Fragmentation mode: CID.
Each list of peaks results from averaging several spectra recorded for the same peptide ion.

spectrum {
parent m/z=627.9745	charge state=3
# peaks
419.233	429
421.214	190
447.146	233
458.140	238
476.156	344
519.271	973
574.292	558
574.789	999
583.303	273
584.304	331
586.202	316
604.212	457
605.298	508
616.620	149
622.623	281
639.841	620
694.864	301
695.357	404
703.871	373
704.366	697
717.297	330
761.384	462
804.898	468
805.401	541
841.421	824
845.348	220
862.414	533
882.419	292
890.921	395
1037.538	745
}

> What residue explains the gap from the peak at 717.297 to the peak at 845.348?
Delta = 128.051; match: glutamine (Q) (residue mass 128.059).

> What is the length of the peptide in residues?
Its length is 17 residues.

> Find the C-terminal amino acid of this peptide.
R = arginine.

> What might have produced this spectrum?
TGDSDQIQPVHVADFPR, 99%

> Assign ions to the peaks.
419.233 [y3], 421.214 [y7++], 458.140 [b5-H2O], 476.156 [b5], 519.271 [y9++], 574.292 [y10-H2O++], 574.789 [y10-NH3++], 583.303 [y10++], 586.202 [b6-H2O], 604.212 [b6], 605.298 [y5], 639.841 [y11++], 694.864 [y12-H2O++], 695.357 [y12-NH3++], 703.871 [y12++], 704.366 [y6], 717.297 [b7], 761.384 [y13++], 804.898 [y14++], 805.401 [y14++ isotope], 841.421 [y7], 845.348 [b8], 862.414 [y15++], 882.419 [y16-NH3++], 890.921 [y16++], 1037.538 [y9]

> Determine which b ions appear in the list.
b5, b6, b7 and b8.